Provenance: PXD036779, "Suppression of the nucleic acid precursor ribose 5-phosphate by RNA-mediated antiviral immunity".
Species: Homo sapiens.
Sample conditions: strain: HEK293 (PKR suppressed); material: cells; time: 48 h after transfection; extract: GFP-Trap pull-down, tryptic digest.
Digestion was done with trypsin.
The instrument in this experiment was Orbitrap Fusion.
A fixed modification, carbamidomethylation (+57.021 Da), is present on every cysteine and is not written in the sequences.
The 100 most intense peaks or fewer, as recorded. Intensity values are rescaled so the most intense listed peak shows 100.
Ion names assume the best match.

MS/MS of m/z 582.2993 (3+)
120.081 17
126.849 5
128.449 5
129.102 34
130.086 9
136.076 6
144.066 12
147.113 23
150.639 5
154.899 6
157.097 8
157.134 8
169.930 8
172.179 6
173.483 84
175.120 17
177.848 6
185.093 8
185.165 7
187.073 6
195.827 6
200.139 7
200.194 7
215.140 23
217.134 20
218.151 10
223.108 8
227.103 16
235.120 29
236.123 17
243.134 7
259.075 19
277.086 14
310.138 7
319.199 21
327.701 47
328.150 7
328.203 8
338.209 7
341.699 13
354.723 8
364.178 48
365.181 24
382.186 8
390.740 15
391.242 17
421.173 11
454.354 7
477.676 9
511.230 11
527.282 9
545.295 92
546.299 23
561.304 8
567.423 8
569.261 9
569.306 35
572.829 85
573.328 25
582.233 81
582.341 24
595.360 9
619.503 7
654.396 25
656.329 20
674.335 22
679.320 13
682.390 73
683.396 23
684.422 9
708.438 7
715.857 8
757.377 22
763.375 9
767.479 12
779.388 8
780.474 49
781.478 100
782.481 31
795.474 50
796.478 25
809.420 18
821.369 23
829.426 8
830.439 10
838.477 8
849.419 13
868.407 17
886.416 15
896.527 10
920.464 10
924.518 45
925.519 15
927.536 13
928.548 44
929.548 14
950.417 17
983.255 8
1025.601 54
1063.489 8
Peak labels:
129.102 → y1-H2O
130.086 → y1-NH3
147.113 → y1
157.097 → a2
185.093 → b2
200.139 → y2-H2O
218.151 → y2
310.138 → internal-PET-H2O
319.199 → y3
328.150 → internal-PET
341.699 → b6++
527.282 → y5-H2O
545.295 → y5
546.299 → y5 13C
569.306 → b5
595.360 → internal-PVREL
654.396 → a6
656.329 → y6-H2O
674.335 → y6
682.390 → b6
683.396 → b6 13C
708.438 → internal-PVRELL
757.377 → y7-CH4SO
767.479 → a7
795.474 → b7
796.478 → b7 13C
821.369 → y7
829.426 → y14++
886.416 → y8-CH4SO
896.527 → a8
924.518 → b8
925.519 → b8 13C
950.417 → y8
Candidate: SPVRELLEM[Oxidation]EPETAK (0.99)
Modified residues: oxidation on M9 | Elemental formula: C74H125N19O27S | Explained intensity: 36% | Bonds covered: 11 of 14 | Species: Homo sapiens | Observed mass: 1743.876 Da